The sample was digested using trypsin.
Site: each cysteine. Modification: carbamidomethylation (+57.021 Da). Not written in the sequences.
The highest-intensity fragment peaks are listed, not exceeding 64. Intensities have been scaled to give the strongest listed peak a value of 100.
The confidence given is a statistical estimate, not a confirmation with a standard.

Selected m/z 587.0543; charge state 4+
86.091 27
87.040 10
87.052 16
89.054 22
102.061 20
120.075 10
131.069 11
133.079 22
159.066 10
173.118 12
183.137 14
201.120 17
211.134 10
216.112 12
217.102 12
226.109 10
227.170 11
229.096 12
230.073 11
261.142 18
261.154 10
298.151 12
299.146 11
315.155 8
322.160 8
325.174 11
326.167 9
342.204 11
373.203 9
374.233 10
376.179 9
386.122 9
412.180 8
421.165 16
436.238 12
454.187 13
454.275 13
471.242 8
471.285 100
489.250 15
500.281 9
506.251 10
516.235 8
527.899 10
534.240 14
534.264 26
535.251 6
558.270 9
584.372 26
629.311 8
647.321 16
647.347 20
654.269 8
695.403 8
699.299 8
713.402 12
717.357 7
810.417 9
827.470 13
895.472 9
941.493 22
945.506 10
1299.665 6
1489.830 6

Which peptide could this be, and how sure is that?
SAFDLIINATSASLNNELPLNK [0.99]

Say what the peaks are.
- 261.154: y2+
- 374.233: y3+
- 471.285: y4+
- 584.372: y5+
- 713.402: y6+
- 827.470: y7+
- 941.493: y8+
- 1299.665: y12+
- 421.165: b4+
- 534.264: b5+
- 647.347: b6+
- 945.506: b9+
- 454.275: y4-NH3+
- 695.403: y6-H2O+
- 810.417: y7-NH3+
- 516.235: b5-H2O+

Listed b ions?
b4, b5, b6 and b9.

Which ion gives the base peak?
m/z 471.285: y4+, the last 4 residues (PLNK), charge 1+.